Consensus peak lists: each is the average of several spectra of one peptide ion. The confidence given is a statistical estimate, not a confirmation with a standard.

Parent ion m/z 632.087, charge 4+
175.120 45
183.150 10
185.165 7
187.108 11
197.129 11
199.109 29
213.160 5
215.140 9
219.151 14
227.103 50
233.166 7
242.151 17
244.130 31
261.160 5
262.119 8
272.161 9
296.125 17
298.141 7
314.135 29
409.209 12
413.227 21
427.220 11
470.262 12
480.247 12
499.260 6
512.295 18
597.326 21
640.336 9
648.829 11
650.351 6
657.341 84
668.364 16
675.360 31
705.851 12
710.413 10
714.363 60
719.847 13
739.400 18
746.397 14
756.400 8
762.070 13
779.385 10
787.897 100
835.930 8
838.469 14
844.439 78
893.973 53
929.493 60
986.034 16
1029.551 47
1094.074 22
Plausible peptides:
- VAAPESLAVLFNPARNEAYVTHR: 99%
Formula: C113H177N33O33
Calculated mass: 2524.3187 Da
Share of listed intensity explained: 85%
From protein: Uncharacterized protein YncE (yncE, P76116)
Location: 269-291
Protein's organism: Escherichia coli
Stretches of unproven order: V1-A3, P13-E17, T21-H22
What each peak is:
y1 175.12
internal VL-CO 185.17
internal PE-CO 199.11
internal VL 213.16
internal PE 227.10
internal LF-CO 233.17
b3 242.15
internal LF 261.16
internal FN 262.12
internal SLA 272.16
internal PES-H2O 296.13
internal APE 298.14
internal PES 314.14
y3 413.23
internal PESL 427.22
y4 512.30
internal PESLAV 597.33
y11-NH3(2+) 648.83
b7-H2O 650.35
y11(2+) 657.34
b7 668.36
y5 675.36
y12-NH3(2+) 705.85
y12(2+) 714.36
b8 739.40
y6 746.40
y20(3+) 762.07
y13-NH3(2+) 779.39
y13(2+) 787.90
y14-NH3(2+) 835.93
b9 838.47
y14(2+) 844.44
y15(2+) 893.97
y16(2+) 929.49
y17(2+) 986.03
y18(2+) 1029.55
y19(2+) 1094.07

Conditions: Taxonomy: Escherichia coli. Dissociation method: HCD.